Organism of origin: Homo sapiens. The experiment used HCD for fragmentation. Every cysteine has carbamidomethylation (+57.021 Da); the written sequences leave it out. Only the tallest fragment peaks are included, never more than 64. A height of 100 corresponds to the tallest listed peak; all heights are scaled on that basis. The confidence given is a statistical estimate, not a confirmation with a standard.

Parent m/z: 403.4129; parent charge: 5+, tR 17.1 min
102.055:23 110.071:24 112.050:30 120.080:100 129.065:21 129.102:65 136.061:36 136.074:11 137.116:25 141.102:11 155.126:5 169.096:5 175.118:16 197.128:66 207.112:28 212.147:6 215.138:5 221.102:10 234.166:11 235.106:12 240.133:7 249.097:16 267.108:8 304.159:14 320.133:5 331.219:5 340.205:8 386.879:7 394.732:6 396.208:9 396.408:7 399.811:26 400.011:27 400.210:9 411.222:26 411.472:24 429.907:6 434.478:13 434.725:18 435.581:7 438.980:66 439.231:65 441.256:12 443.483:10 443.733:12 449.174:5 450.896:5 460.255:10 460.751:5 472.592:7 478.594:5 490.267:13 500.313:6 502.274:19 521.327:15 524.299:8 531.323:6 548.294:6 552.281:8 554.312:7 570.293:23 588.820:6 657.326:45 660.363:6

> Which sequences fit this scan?
EIEHAEKEKMKEKVER, secure, 99%

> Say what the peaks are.
102.06: a1, 110.07: Imm-H, 175.12: y1, 215.14: a2, 304.16: y2, 394.73: y6(2+), 399.81: precursor-H2O(5+), 400.01: precursor-NH3(5+), 400.21: precursor-NH3(5+) isotope, 435.58: y10(3+), 460.26: y7(2+), 478.59: y11(3+), 502.27: y12(3+), 524.30: y8(2+), 531.32: y4, 588.82: y9(2+), 660.36: y5